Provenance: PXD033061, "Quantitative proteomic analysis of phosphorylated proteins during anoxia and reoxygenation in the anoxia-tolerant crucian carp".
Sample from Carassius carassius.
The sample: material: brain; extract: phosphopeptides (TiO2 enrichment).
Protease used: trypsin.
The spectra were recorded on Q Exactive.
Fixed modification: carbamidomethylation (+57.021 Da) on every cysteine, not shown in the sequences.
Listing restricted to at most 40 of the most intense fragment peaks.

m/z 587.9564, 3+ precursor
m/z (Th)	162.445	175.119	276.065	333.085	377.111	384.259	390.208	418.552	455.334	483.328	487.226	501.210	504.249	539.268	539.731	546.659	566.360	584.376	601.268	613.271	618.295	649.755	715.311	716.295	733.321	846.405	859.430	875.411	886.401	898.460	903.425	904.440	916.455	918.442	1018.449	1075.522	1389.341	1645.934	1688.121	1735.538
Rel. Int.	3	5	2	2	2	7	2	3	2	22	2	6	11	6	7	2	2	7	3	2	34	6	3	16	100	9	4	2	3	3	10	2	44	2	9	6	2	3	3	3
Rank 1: KLAAVTCN[+0.9840]GIDNNNTR [very strong, 99%]
Modifications: deamidation on N8; Calculated monoisotopic mass: 1760.8475 Da; Bonds covered: 11 of 15; From protein: Septin (LOC113115698, A0A6P6R134); Order not shown by the fragments: K1-A4, N14-T15
Labelled peaks:
  733.321 y(6)
  916.455 b(9)
  618.295 y(5)
  483.328 b(5)
  716.295 y(6)-NH3
  504.249 y(4)
  903.425 y(8)
  1018.449 y(9)
  846.405 y(7)
  384.259 b(4)
  584.376 b(6)
  175.119 y(1)
  859.430 b(8)
  601.268 y(5)-NH3
  886.401 y(8)-NH3
  715.311 y(6)-H2O
  390.208 y(3)
  333.085 CN[+0.9840]G internal
  455.334 a(5)
  487.226 y(4)-NH3
  276.065 CN[+0.9840] internal
  377.111 TCN[+0.9840] internal
  566.360 b(6)-H2O